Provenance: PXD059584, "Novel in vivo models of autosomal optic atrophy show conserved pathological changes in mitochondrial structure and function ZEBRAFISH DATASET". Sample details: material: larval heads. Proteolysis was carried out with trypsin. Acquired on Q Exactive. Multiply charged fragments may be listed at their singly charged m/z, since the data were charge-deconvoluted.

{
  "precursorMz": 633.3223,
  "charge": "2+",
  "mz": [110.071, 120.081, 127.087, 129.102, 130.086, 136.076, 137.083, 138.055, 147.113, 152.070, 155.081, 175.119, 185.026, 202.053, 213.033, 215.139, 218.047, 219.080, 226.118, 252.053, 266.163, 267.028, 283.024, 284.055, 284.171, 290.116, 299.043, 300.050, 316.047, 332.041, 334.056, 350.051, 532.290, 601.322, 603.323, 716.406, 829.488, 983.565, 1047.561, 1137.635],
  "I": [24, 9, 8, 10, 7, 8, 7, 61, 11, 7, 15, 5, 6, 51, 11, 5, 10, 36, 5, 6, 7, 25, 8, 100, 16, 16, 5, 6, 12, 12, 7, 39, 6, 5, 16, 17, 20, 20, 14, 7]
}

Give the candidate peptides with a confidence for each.
- AM(ox)AM(ox)LIATFHK (99%)

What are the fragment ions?
110.071  Imm-H
120.081  Imm-F
129.102  y1-H2O
130.086  y1-NH3
147.113  y1
155.081  b2-CH4SO
219.080  b2
226.118  b3-CH4SO
266.163  y2-H2O
284.171  y2
290.116  b3
532.290  y4
601.322  p-CH4SO++
603.323  y5
716.406  y6
829.488  y7
983.565  y9-CH4SO
1047.561  y9

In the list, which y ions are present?
y1, y2, y4, y5, y6, y7 and y9.

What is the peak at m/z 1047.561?
m/z 1047.561 is y9: the last 9 residues (AMLIATFHK), charge 1+.